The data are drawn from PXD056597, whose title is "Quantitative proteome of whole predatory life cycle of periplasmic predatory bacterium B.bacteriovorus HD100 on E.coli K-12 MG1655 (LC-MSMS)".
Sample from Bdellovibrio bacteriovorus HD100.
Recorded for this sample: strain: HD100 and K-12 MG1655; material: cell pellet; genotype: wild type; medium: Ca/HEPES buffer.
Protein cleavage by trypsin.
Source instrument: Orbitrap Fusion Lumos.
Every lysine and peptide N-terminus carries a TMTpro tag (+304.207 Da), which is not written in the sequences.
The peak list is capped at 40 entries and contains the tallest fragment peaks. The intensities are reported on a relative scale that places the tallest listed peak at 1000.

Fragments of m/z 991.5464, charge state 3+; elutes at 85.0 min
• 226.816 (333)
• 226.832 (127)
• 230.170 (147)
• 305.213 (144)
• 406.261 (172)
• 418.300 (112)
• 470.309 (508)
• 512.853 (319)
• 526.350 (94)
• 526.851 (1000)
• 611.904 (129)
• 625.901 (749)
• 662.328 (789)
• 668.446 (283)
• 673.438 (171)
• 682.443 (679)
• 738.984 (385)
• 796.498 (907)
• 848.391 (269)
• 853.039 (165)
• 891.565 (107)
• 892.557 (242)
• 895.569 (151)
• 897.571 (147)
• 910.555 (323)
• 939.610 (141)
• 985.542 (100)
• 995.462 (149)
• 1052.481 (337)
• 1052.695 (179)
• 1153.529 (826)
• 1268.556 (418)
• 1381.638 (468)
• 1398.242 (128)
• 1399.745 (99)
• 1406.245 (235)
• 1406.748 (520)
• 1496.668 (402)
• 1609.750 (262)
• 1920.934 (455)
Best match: TTKLPTIIDIDTGFGEPMSATR, near certain, 99%
Molecular formula: C119[13C]14H220N28[15N]4O41S
Calculated monoisotopic mass: 2971.6186 Da
Precursor error: -0.4 ppm
Share of listed intensity explained: 76%
Bond coverage: 13 of 21
Source protein: Methylisocitrate lyase (Bd2502, Q6MKA5)
Protein positions: 81-102
Species: Bdellovibrio bacteriovorus
Observed mass: 2971.617 Da
Peaks accounted for: 526.851 [b4++], 796.498 [b9++], 1153.529 [y11+], 662.328 [y6+], 625.901 [b6++], 682.443 [b7++], 470.309 [b3++], 1381.638 [y13+], 1920.934 [y18+], 1268.556 [y12+], 1496.668 [y14+], 738.984 [b8++], 1052.481 [y10+], 910.555 [b11++], 848.391 [y8+], 1609.750 [y15+], 1052.695 [b4+], 406.261 [b1+], 673.438 [b7-H2O++], 853.039 [b10++], 995.462 [y9+], 305.213 [cleaved tag], 939.610 [b3+], 985.542 [parent-H2O+++]